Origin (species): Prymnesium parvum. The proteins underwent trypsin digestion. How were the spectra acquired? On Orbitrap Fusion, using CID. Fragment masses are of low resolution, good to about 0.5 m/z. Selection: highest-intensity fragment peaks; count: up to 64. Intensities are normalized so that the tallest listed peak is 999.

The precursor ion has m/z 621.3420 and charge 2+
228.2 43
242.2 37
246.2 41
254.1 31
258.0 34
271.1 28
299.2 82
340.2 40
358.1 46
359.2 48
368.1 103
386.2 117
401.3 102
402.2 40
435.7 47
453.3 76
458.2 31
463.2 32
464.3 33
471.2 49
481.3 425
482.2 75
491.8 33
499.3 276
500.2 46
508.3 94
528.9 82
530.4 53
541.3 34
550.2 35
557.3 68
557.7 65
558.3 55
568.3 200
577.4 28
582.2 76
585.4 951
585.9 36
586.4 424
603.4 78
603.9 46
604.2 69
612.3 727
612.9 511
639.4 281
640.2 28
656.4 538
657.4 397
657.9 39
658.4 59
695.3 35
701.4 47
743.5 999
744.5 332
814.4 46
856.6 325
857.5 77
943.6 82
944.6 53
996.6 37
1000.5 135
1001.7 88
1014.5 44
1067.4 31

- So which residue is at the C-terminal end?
  That is arginine (R).

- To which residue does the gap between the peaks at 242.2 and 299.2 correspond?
  Between the peaks lies a gap of 57.0, matching glycine (G), for which the residue mass is 57.0.

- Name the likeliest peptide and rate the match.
  AGLGSLSAPELAR, 0.99

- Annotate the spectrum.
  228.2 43 y2-H2O
242.2 37 b3
246.2 41 y2
254.1 31 unassigned
258.0 34 unassigned
271.1 28 a4
299.2 82 b4
340.2 40 unassigned
358.1 46 unassigned
359.2 48 y3
368.1 103 b5-H2O
386.2 117 b5
401.3 102 unassigned
402.2 40 unassigned
435.7 47 unassigned
453.3 76 unassigned
458.2 31 unassigned
463.2 32 unassigned
464.3 33 unassigned
471.2 49 unassigned
481.3 425 b6-H2O
482.2 75 b6-H2O isotope
491.8 33 unassigned
499.3 276 b6
500.2 46 b6 isotope
508.3 94 unassigned
528.9 82 unassigned
530.4 53 unassigned
541.3 34 unassigned
550.2 35 unassigned
557.3 68 unassigned
557.7 65 unassigned
558.3 55 unassigned
568.3 200 b7-H2O or y5-NH3
577.4 28 unassigned
582.2 76 unassigned
585.4 951 y5
585.9 36 y12++
586.4 424 unassigned
603.4 78 unassigned
603.9 46 unassigned
604.2 69 unassigned
612.3 727 p-H2O++
612.9 511 unassigned
639.4 281 b8-H2O or y6-NH3
640.2 28 unassigned
656.4 538 y6
657.4 397 unassigned
657.9 39 unassigned
658.4 59 unassigned
695.3 35 unassigned
701.4 47 unassigned
743.5 999 y7
744.5 332 y7 isotope
814.4 46 unassigned
856.6 325 y8
857.5 77 y8 isotope
943.6 82 y9
944.6 53 y9 isotope
996.6 37 b11
1000.5 135 y10
1001.7 88 y10 isotope
1014.5 44 unassigned
1067.4 31 unassigned

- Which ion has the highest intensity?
  It is y7 at m/z 743.5: the last 7 residues (SAPELAR), charge 1+.

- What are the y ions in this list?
  y2, y3, y5, y6, y7, y8, y9, y10 and y12.